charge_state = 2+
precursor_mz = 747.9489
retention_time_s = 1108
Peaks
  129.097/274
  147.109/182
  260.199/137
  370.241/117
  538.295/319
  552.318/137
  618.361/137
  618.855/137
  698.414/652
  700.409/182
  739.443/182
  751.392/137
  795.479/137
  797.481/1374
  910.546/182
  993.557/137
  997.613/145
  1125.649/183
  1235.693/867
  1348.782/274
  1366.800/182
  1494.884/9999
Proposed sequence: KLQQSLPPTLEIK - 99%
Modified residues: none | Formula: C68H119N17O20 | Explained intensity: 92% | Backbone bonds with an ion: 9 of 12 | Measured neutral mass: 1493.883 Da | Residues the ladder does not order: L2-Q3, P8-T9, L10-E11
Fragment matches: 260.20 y2, 370.24 b3, 618.36 b11++, 618.86 y11-NH3++, 698.41 b6, 739.44 precursor-NH3++, 795.48 b7, 797.48 y7, 910.55 y8, 993.56 b9, 997.61 y9, 1125.65 y10, 1235.69 b11, 1348.78 b12, 1366.80 y12, 1494.88 precursor

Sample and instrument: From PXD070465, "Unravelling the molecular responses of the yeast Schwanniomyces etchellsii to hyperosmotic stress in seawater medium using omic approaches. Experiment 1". Sample conditions: organism: Schwanniomyces etchellsii; strain: CECT 11406; material: yeast cells. Proteolysis: trypsin. The instrument used was TripleTOF 6600+.